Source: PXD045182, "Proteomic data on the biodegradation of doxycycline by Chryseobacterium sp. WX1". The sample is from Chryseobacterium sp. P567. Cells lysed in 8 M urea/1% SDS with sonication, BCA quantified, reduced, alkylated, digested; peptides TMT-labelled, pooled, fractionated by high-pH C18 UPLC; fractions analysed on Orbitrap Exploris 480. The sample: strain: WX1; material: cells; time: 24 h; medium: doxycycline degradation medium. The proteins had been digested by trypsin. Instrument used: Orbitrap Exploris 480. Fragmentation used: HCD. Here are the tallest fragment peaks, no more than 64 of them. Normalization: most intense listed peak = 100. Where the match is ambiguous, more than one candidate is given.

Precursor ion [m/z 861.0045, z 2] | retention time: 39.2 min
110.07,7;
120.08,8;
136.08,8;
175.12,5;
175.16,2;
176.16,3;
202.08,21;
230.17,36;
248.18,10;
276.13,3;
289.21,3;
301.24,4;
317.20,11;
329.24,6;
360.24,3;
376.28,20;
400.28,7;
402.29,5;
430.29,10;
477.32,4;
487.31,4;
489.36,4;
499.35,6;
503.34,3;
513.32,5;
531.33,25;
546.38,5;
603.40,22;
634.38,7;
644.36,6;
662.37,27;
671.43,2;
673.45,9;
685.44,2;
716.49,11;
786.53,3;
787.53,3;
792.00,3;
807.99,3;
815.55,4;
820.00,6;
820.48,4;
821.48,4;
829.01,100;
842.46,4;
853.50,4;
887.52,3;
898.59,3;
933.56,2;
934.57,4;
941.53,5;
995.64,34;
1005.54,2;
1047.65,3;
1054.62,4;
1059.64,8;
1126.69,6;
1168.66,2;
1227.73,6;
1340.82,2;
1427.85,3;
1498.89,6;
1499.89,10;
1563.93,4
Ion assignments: y1 = 376.28, y2 = 489.36, y3 = 546.38, y4 = 603.40, y5 = 716.49, y6 = 815.55, y8 = 1059.64, b1 = 317.20, b2 = 430.29, b3 = 531.33, b4 = 662.37, b7 = 1005.54, y7-CH4SO = 898.59, y8-CH4SO = 995.64, y9-CH4SO = 1126.69, y10-CH4SO = 1227.73, y11-CH4SO = 1340.82, b3-H2O = 513.32, b4-H2O = 644.36, b6-CH4SO = 842.46, b7-CH4SO = 941.53, b8-CH4SO = 1054.62, b10-CH4SO = 1168.66, a1 = 289.21, a2 = 402.29, a3 = 503.34, a4 = 634.38, precursor-CH4SO++ = 829.01, intact tag = 230.17
Proposed sequence: (+229.16)-SLTMPM(+15.99)VIGGLK(+229.16) [0.99]
Theoretical neutral mass: 1720.0033 Da; Cleavages seen: 10 of 11; Observed mass: 1719.994 Da; Order not shown by the fragments: P5-M6